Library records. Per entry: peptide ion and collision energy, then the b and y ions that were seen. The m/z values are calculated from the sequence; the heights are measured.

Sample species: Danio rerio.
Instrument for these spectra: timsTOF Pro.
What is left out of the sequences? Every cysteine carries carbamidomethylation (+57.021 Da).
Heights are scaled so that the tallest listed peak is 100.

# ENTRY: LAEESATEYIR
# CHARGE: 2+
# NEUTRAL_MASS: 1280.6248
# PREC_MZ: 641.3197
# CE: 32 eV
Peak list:
314.1711 17 [b3]
443.2137 36 [b4]
451.2664 15 [y3]
580.3090 53 [y4]
681.3566 61 [y5]
752.3937 30 [y6]
839.4258 14 [y7]
968.4683 82 [y8]
1097.5110 39 [y9]
1107.5205 100 [b10]
1168.5481 62 [y10]

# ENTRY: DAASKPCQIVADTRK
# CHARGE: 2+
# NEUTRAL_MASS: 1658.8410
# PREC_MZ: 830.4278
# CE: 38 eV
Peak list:
258.1085 54 [b3]
303.2139 19 [y2]
345.1405 38 [b4]
404.2616 100 [y3]
473.2354 53 [b5]
519.2885 43 [y4]
570.2882 9 [b6]
590.3256 32 [y5]
689.3940 31 [y6]
730.3188 27 [b7]
802.4781 15 [y7]
858.3774 27 [b8]
930.5367 28 [y8]
971.4615 18 [b9]
1070.5299 20 [b10]
1090.5674 8 [y9]
1187.6201 52 [y10]
1256.5940 9 [b12]

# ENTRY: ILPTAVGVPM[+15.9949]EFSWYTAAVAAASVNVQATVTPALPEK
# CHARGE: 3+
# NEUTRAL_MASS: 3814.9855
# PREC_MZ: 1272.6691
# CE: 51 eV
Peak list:
324.2282 19 [b3]
373.2082 74 [y3]
425.2758 15 [b4]
486.2922 14 [y4]
496.3130 20 [b5]
557.3293 25 [y5]
595.3813 23 [b6]
652.4028 42 [b7]
654.3821 89 [y6]
684.3801 11 [y13 2+]
733.9143 58 [y14 2+]
751.4713 100 [b8]
755.4298 69 [y7]
854.4982 29 [y8]
955.5459 11 [y9]
995.5594 22 [b10]
1026.5830 24 [y10]
1055.0812 9 [y22 2+]
1136.6128 13 [y23 2+]
1154.6416 20 [y11]
1271.6704 28 [b12]
1466.8213 23 [y14]
1533.2681 24 [y29 2+]
1611.3130 52 [y31 2+]

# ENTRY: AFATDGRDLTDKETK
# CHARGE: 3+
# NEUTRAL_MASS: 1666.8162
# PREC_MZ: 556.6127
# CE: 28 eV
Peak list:
248.1605 19 [y2]
290.1499 14 [b3]
361.1900 35 [y6 2+]
377.2031 28 [y3]
474.2327 33 [b9 2+]
505.2980 33 [y4]
581.8068 46 [y10 2+]
620.3250 14 [y5]
639.3203 39 [y11 2+]
689.8441 47 [y12 2+]
721.3727 20 [y6]
725.3626 100 [y13 2+]
798.8969 38 [y14 2+]
834.3741 30 [b8]
834.4567 20 [y7]
947.4581 26 [b9]

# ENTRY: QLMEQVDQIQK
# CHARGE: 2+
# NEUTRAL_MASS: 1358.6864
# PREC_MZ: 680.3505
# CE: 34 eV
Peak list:
373.1904 34 [b3]
388.2554 100 [y3]
502.2330 33 [b4]
516.3140 12 [y4]
631.3409 95 [y5]
730.4094 48 [y6]
844.3869 56 [b7]
858.4680 49 [y7]
972.4455 30 [b8]
987.5106 15 [y8]
1118.5510 53 [y9]
1213.5881 29 [b10]

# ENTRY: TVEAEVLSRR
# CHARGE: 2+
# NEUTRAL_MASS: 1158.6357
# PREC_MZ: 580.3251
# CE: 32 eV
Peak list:
330.1660 100 [b3]
401.2031 45 [b4]
531.3362 74 [y4]
630.4045 16 [y5]
759.4471 35 [y6]
830.4843 90 [y7]
959.5269 40 [y8]
985.5313 39 [b9]

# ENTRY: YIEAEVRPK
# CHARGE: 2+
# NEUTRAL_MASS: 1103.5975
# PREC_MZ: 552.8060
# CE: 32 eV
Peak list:
244.1656 20 [y2]
277.1547 38 [b2]
400.2667 25 [y3]
406.1973 18 [b3]
477.2344 10 [b4]
499.3351 100 [y4]
606.2770 8 [b5]
628.3777 18 [y5]
699.4148 72 [y6]
828.4574 74 [y7]
861.4465 7 [b7]
941.5414 17 [y8]

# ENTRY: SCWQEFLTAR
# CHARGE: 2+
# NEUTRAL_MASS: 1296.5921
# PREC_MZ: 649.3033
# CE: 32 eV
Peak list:
248.0699 22 [b2]
347.2037 22 [y3]
434.1493 23 [b3]
460.2878 17 [y4]
562.2078 12 [b4]
607.3562 41 [y5]
691.2504 17 [b5]
736.3988 49 [y6]
838.3188 10 [b6]
864.4574 100 [y7]
951.4029 5 [b7]
1050.5367 18 [y8]

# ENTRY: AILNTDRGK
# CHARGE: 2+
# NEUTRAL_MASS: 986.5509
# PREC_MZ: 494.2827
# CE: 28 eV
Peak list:
298.2125 19 [b3]
360.2354 15 [y3]
412.2554 14 [b4]
475.2623 20 [y4]
576.3100 30 [y5]
690.3529 100 [y6]
803.4370 32 [y7]
916.5211 18 [y8]

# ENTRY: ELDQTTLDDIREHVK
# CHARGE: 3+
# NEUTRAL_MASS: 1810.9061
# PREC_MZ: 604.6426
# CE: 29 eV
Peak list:
383.2401 18 [y3]
391.2376 79 [y6 2+]
506.2645 82 [y8 2+]
512.2827 13 [y4]
562.8066 68 [y9 2+]
587.2672 100 [b5]
613.3304 38 [y10 2+]
663.8542 74 [y11 2+]
727.8835 79 [y12 2+]
781.4679 28 [y6]
785.3970 29 [y13 2+]
801.3989 50 [b7]
833.4076 28 [b14 2+]
841.9390 60 [y14 2+]
1225.6536 34 [y10]